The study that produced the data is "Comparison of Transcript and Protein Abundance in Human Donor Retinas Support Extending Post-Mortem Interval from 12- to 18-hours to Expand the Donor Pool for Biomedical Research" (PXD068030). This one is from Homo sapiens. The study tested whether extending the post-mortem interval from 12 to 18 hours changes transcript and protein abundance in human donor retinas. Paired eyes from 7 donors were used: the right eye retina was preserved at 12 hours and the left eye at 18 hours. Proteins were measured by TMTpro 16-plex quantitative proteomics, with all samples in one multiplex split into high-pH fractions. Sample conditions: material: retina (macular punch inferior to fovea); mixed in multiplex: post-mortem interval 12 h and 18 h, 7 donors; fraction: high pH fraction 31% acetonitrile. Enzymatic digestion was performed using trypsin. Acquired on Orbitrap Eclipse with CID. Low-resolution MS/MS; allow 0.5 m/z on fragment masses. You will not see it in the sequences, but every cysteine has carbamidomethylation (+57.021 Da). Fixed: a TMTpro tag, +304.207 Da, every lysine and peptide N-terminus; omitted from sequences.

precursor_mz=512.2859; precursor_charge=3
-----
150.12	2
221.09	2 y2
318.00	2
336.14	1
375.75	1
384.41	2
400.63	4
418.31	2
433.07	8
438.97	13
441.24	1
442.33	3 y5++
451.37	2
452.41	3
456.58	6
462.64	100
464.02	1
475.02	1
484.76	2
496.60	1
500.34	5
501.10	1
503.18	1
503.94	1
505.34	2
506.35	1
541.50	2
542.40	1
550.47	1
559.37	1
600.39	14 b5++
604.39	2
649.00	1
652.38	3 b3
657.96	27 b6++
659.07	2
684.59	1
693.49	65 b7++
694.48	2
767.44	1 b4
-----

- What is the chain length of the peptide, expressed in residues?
  Number of residues: 8.

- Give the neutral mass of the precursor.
  1533.836 Da; that is (m/z − 1.00728) times 3.

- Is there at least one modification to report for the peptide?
  Modifications to report: none.

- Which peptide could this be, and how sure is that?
  1. LSFDKDAM	high, 99%

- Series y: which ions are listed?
  y2 and y5.

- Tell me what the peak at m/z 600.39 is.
  m/z 600.39: b5++, the first 5 residues (LSFDK), charge 2+.

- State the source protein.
  Transaldolase (TALDO1, P37837), residues 111 to 118.